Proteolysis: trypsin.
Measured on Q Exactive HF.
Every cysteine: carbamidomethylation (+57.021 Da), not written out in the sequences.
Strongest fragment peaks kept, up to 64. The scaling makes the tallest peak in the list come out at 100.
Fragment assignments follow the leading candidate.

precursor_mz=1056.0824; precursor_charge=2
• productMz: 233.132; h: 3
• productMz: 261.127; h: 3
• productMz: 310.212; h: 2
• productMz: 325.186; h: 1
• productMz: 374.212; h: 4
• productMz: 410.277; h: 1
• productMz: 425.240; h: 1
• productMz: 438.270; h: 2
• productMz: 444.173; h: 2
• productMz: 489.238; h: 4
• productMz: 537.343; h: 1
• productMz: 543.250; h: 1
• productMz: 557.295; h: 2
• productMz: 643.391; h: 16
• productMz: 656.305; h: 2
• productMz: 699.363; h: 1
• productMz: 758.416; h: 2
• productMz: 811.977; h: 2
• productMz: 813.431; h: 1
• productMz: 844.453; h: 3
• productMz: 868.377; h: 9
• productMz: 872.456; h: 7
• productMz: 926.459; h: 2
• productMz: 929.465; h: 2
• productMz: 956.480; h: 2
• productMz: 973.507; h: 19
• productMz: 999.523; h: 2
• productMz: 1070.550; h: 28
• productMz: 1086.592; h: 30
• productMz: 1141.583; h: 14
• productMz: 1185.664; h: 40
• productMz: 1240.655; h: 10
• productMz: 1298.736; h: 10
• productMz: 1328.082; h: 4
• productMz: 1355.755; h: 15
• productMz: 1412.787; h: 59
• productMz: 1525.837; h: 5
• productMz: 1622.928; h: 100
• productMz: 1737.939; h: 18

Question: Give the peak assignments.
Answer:
643.391 → y(6)
758.416 → y(7)
872.456 → y(8)
973.507 → y(9)
1086.592 → y(10)
1185.664 → y(11)
1298.736 → y(12)
1355.755 → y(13)
1412.787 → y(14)
1622.928 → y(16)
1737.939 → y(17)
261.127 → b(2)
374.212 → b(3)
489.238 → b(4)
956.480 → y(9)-NH3
310.212 → b(3)-CH4SO
425.240 → b(4)-CH4SO
233.132 → a(2)
325.186 → int PLGG
438.270 → int PLGGI
537.343 → int PLGGIV

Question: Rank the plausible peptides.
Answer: M[Oxidation]LLDPLGGIVLTNDGNAILR (0.99)

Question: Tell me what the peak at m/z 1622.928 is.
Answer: Assignment for m/z 1622.928: y(16), i.e. the last 16 residues (PLGGIVLTNDGNAILR), charge 1+.